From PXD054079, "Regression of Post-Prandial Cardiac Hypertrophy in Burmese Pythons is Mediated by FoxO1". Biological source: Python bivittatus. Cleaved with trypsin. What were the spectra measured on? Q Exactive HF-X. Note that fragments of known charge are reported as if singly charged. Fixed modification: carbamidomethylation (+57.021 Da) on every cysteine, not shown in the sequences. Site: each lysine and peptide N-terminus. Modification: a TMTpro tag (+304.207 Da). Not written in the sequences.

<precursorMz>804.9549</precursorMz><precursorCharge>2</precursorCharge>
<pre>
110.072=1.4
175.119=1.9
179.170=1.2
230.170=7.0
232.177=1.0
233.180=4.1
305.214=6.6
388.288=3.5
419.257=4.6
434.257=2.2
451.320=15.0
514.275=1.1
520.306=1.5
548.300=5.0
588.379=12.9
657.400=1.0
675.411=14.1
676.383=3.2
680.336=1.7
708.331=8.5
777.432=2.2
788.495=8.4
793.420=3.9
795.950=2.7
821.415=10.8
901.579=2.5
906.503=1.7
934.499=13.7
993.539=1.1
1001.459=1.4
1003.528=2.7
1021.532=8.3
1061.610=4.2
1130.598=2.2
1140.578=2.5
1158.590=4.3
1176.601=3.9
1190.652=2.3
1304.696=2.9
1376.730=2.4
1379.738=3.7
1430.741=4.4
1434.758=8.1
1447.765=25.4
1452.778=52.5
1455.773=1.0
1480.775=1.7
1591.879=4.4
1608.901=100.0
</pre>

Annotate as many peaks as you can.
451.320: y1; 588.379: y2; 675.411: y3; 788.495: y4; 901.579: y5; 1061.610: y6; 1190.652: y7; 419.257: b1; 548.300: b2; 708.331: b3; 821.415: b4; 934.499: b5; 1021.532: b6; 1158.590: b7; 657.400: y3-H2O; 1003.528: b6-H2O; 1140.578: b7-H2O; 520.306: a2; 680.336: a3; 793.420: a4; 906.503: a5; 993.539: a6; 1130.598: a7; 795.950: prec-H2O^2; 1608.901: prec; 110.072: imm(H); 305.214: intact tag

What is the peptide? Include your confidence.
NECILSHK
Match confidence: 99%

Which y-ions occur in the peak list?
y1, y2, y3, y4, y5, y6 and y7.

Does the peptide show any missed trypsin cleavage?
No.